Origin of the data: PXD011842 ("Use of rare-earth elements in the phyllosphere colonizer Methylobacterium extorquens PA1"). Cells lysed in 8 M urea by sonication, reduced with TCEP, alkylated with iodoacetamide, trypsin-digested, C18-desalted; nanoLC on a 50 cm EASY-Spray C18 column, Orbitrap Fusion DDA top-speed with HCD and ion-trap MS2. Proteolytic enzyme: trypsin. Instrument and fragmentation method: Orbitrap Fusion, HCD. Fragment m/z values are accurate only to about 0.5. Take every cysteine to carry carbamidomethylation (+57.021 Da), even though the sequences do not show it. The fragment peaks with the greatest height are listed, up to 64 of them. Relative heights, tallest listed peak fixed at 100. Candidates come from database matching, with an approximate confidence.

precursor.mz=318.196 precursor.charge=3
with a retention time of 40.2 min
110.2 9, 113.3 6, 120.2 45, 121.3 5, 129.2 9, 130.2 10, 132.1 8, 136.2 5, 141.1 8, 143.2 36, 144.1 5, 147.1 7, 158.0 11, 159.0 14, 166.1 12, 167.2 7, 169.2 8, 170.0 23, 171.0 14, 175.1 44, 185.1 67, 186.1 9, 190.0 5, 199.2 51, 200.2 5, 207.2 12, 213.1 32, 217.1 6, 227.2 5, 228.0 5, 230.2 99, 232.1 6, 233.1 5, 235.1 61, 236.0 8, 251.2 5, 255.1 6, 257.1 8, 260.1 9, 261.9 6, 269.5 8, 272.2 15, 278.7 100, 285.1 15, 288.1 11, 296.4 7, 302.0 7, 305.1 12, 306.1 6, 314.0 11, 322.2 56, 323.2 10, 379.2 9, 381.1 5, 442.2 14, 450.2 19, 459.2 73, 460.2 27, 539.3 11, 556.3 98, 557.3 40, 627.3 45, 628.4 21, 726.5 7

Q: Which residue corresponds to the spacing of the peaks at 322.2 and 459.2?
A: Taking the difference yields 137.0, in agreement with histidine (H), residue mass 137.1.

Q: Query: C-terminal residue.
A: R, arginine.

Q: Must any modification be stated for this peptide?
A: No, none to report.

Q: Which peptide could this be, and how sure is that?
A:
1. LLVAPHFR (high, 99%)

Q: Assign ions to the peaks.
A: immonium F = 120.2 | y1 = 175.1 | a2 or b4(2+) = 199.2 | b2 = 227.2 | y3(2+) = 230.2 | y4(2+) = 278.7 | y5(2+) = 314.0 | y2 = 322.2 | y3-NH3 = 442.2 | y3 = 459.2 | y3 iso1 = 460.2 | y4 = 556.3 | y4 iso1 = 557.3 | y5 = 627.3 | y5 iso1 = 628.4 | y6 = 726.5

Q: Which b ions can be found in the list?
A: b2.